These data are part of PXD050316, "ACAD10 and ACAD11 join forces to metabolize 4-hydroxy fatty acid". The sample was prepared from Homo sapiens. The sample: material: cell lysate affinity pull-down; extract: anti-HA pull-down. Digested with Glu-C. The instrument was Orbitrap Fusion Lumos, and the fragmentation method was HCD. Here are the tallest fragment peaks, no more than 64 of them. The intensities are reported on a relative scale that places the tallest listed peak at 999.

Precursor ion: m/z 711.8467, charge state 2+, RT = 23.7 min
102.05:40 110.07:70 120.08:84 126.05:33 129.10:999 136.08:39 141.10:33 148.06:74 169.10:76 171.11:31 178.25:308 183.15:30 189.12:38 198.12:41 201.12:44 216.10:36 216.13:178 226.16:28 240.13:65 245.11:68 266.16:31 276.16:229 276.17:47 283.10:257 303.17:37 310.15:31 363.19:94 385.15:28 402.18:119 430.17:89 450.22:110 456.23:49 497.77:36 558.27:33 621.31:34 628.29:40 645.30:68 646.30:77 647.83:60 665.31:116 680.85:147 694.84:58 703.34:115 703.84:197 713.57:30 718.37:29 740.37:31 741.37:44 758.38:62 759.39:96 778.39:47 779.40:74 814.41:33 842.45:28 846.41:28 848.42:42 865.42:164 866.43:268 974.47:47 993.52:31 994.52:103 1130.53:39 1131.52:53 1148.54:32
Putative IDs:
- [Gln->pyro-Glu]-QGNFKSLSQSSKE (99%)
Molecular formula: C60H95N17O23
Precursor mass error: +0.1 ppm
Bonds covered: 9 of 12
From protein: E3 ubiquitin-protein ligase RBBP6 (RBBP6, Q7Z6E9)
Location: 1437-1449
Measured neutral mass: 1421.679 Da
Interpreted peaks:
102.05	immonium E
120.08	immonium F
148.06	y1
276.16	y2
283.10	b3
303.17	internal-SSK
363.19	y3
402.18	a4
430.17	b4
450.22	y4
558.27	b5
645.30	b6
665.31	y6
740.37	b7-H2O
758.38	b7
778.39	y7
865.42	y8
993.52	y9